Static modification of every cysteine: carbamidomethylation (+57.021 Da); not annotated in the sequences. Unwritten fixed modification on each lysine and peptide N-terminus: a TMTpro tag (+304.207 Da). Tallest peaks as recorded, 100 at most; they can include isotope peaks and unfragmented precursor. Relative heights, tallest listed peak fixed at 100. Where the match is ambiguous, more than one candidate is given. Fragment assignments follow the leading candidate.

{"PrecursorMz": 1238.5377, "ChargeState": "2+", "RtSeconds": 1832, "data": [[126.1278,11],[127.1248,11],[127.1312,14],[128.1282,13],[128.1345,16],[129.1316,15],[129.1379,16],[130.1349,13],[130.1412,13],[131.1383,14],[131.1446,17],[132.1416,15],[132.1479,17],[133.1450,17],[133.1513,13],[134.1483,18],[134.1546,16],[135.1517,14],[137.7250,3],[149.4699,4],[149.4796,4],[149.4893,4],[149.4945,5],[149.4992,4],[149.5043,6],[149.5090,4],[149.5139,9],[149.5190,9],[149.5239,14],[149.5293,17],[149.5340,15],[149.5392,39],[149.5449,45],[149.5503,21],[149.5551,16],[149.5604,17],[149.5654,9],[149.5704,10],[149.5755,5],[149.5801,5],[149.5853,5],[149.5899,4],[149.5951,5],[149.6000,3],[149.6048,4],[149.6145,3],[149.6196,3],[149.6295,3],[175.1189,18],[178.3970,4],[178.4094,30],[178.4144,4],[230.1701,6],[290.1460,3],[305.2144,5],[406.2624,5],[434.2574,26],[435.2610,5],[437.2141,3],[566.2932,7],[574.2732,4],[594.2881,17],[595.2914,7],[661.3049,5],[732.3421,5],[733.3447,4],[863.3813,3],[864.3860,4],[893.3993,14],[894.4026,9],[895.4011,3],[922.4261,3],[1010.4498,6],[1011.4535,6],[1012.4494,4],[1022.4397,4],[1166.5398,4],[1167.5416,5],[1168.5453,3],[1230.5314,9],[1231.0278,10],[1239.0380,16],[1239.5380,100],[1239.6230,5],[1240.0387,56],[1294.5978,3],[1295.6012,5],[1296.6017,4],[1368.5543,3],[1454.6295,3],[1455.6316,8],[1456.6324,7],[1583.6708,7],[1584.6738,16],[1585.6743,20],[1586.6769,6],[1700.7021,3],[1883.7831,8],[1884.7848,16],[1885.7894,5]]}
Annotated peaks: 175.1189: y1 +R, 290.1460: y2 +D, 437.2141: y3 +F, 574.2732: y4 +H, 661.3049: y5 +S, 732.3421: y6 +A, 863.3813: y7 +M, 1010.4498: y8 +F, 1166.5398: y10 +GV, 1294.5978: y12 +GA, 1454.6295: y13 +C, 1583.6708: y14 +E, 434.2574: b1 +E, 594.2881: b2 +C, 893.3993: b5 +PSD, 1022.4397: b6 +E, 1884.7848: b15-H2O, 406.2624: a1, 566.2932: a2, 305.2144: intact tag, 126.1278: reporter, 127.1248: reporter, 127.1312: reporter, 128.1282: reporter, 128.1345: reporter, 129.1316: reporter, 129.1379: reporter, 130.1349: reporter, 130.1412: reporter, 131.1383: reporter, 131.1446: reporter, 132.1416: reporter, 132.1479: reporter, 133.1450: reporter, 133.1513: reporter, 134.1483: reporter, 134.1546: reporter, 135.1517: reporter, 435.2610: b1 iso1, 595.2914: b2 iso1, 733.3447: y6 iso1, 894.4026: b5 iso1, 895.4011: b5 iso2, 1011.4535: y8 iso1, 1012.4494: y8 iso2, 1167.5416: y10 iso1, 1168.5453: y10 iso2, 1295.6012: y12 iso1, 1296.6017: y12 iso2, 1885.7894: b15-H2O iso1
What it could be: {"ECPSDECGAGVFMASHFDR": "99%"}
PTMs: only the fixed ones
Monoisotopic mass: 2475.0578 Da
Precursor error: +1.2 ppm
Intensity explained: 44%
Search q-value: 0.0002
Measured neutral mass: 2475.061 Da

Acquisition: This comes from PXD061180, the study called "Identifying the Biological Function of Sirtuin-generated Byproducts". The sample originates from Homo sapiens. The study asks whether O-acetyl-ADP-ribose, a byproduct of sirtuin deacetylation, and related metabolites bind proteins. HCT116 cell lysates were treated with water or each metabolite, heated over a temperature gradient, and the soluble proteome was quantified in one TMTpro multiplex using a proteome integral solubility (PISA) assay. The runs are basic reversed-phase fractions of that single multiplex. Recorded for this sample: strain: HCT116; material: cell lysate; extract: soluble fraction after 48-58 °C heat gradient; multiplexed treatments: water control, O-acetyl-ADP-ribose, ADP-ribose, nicotinamide, NAD, AMP (1 mM each). The peptides result from digestion with trypsin. These are HCD spectra acquired on Orbitrap Fusion Lumos.